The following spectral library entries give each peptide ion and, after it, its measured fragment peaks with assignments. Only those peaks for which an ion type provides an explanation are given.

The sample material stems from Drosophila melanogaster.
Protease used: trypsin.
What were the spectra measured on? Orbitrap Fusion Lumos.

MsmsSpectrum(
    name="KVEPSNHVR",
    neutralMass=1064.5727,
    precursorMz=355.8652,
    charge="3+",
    MZ=[110.071, 175.116, 206.128, 274.188, 410.710, 411.237, 612.313, 692.346, 709.369],
    i=[8, 14, 7, 9, 20, 10, 24, 21, 100],
    ann=["Imm-H", "y1+", "y3++", "y2+", "y7-H2O++", "y3+", "y5+", "y6-NH3+", "y6+"]
)
Confidence: 0.99